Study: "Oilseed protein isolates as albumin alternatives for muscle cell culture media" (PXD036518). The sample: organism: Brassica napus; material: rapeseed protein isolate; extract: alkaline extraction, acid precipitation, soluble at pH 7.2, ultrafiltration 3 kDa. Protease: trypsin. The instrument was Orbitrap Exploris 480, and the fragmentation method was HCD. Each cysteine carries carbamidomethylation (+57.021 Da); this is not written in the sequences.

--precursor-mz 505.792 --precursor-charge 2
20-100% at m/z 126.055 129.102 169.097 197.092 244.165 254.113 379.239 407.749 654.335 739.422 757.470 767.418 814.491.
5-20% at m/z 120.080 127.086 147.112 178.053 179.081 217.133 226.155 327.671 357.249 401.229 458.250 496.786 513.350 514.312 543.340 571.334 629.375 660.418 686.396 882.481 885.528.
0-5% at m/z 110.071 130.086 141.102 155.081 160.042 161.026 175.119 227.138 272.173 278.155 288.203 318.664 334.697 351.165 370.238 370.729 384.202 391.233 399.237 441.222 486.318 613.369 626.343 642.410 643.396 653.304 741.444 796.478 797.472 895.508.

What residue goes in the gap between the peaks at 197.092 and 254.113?
A residue mass of 57.021, that of glycine (G), matches the observed gap of 57.021.

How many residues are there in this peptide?
Peptide length = 9 residues.

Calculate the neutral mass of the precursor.
1009.569 Da; that is (m/z − 1.00728) times 2.

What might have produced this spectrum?
(fo)-PAGPFRIPK 0.85

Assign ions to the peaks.
120.080  imm(F)
126.055  b1
127.086  internal-GP-CO
129.102  y1-H2O
130.086  y1-NH3
147.112  y1
155.081  internal-GP
169.097  a2
179.081  b2-H2O
197.092  b2
226.155  y2-H2O
227.138  y2-NH3
244.165  y2
254.113  b3
318.664  b6-H2O++
327.671  b6++
351.165  b4
357.249  y3
370.729  y6-NH3++
379.239  y6++
399.237  y7-NH3++
401.229  internal-PFR
407.749  y7++
458.250  internal-GPFR
496.786  precursor-H2O++
513.350  y4
514.312  internal-PFRI
626.343  a6
643.396  y5-NH3
654.335  b6
660.418  y5
739.422  a7
757.470  y6
767.418  b7
797.472  y7-NH3
814.491  y7
885.528  y8

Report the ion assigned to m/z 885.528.
At m/z 885.528: y8, corresponding to the last 8 residues (AGPFRIPK), charge 1+.